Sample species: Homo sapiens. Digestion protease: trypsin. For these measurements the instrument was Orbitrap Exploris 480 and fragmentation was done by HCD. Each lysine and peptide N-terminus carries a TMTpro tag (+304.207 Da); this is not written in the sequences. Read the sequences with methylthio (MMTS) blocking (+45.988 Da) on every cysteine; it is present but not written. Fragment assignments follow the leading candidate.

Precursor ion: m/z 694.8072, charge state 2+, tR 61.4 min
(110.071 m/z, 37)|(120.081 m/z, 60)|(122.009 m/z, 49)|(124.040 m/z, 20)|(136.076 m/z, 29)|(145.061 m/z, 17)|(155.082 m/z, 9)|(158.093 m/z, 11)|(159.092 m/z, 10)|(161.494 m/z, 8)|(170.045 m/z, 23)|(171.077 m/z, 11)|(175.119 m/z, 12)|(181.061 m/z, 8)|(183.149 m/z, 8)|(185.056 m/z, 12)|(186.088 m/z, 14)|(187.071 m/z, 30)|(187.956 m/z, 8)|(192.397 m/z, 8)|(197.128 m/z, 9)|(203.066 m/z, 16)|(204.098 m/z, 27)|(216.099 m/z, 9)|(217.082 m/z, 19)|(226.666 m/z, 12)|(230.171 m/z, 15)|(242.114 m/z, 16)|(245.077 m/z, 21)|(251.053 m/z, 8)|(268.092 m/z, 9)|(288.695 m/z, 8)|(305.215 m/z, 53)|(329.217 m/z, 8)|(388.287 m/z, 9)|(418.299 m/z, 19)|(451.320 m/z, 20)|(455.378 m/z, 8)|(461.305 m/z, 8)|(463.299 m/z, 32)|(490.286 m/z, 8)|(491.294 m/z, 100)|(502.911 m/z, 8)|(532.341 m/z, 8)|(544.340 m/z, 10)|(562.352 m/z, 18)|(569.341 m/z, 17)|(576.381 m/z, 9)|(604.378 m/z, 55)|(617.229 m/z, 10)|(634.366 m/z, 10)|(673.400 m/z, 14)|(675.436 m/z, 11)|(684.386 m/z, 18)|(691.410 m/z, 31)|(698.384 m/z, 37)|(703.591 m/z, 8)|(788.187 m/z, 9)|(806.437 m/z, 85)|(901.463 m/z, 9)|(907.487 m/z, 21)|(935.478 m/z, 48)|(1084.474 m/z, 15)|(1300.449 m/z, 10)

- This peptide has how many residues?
  Residues: 9.

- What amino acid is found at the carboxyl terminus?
  Alanine [A].

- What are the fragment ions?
  204.098 y2, 491.294 b1, 604.378 b2, 691.410 b3, 806.437 b4, 935.478 b5, 1084.474 b6, 186.088 y2-H2O, 187.071 y2-NH3, 673.400 b3-H2O, 463.299 a1, 576.381 a2, 907.487 a5, 159.092 imm W, 305.215 tag ion

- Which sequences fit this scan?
  * WLSDECTNA, probability 99%

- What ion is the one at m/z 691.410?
  The ion b3 gives the peak at m/z 691.410; it corresponds to the first 3 residues (WLS), charge 1+.

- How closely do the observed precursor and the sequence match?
  From the calculated m/z, 694.8109, an error of -5.3 ppm follows.

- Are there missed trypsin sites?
  Zero missed sites.